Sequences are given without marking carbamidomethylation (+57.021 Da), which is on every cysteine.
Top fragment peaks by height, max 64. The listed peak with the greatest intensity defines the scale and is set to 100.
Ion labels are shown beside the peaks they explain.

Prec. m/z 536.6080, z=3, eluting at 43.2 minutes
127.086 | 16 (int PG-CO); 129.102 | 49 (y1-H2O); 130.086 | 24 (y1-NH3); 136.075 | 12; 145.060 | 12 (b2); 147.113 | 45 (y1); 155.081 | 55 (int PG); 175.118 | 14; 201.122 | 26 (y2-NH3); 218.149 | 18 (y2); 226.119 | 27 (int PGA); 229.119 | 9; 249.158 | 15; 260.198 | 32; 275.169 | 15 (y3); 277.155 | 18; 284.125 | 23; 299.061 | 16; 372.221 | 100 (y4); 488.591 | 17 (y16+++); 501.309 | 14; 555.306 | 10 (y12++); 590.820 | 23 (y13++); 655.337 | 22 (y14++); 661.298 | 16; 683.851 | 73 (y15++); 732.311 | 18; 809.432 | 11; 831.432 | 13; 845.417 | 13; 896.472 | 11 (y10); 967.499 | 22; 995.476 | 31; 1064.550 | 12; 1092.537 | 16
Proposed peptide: GSPGEAGRPGEAGLPGAK
Conf.: 99%
Mods: none; Calculated monoisotopic mass: 1606.8063 Da; Mass error: -2.6 ppm; Matched intensity: 64%; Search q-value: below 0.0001; Source protein: Collagen alpha-1(I) chain (Col1a1, P02454)

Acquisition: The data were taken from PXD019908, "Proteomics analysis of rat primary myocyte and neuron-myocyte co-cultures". The sample was sourced from Rattus norvegicus. Cleaved with trypsin. Acquisition instrument: Q Exactive.